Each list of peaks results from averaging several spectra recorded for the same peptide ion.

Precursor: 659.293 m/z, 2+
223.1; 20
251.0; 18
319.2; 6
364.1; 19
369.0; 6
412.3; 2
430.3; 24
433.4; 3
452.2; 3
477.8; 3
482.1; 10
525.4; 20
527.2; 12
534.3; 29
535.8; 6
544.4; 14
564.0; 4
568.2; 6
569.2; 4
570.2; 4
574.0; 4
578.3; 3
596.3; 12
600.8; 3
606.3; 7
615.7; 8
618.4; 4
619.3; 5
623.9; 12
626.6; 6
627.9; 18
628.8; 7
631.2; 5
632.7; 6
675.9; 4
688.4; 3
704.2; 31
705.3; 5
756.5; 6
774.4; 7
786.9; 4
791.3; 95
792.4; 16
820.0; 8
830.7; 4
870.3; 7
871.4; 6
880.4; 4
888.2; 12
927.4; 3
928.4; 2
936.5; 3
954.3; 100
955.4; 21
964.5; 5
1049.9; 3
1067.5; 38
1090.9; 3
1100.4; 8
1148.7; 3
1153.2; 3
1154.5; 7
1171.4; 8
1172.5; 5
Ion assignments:
- y4, 430.3
- y5, 544.4
- y6, 704.2
- y7, 791.3
- y8, 954.3
- y8++, 477.8
- y9, 1067.5
- y9++, 534.3
- b2, 251.0
- b3, 364.1
- b4, 527.2
- b7, 888.2
- b9, 1100.4
- b10, 1171.4
- y9-H2O++, 525.4
- b5-H2O, 596.3
- b7-H2O, 870.3
- b10-NH3, 1154.5
- a2, 223.1
- y6 13C, 705.3
- y7 13C, 792.4
- y8 13C, 955.4
- b10 13C, 1172.5
Putative peptide: SYLYSC(cam)NPDAK [secure, 99%]
PTMs: carbamidomethylation on C6
Chemical formula: C57H84N14O20S
Matched intensity: 71%
Backbone bonds with an ion: 8 of 10
Source protein: Glutamate--cysteine ligase (gcs1, Q09768)
Location: 587-597
Order not fixed by the main ion series: S1-Y2, P8-D9

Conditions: Organism(s): Schizosaccharomyces pombe. Ion dissociation was performed by CID. Fragments were measured at unit resolution, so match them within 0.5 m/z.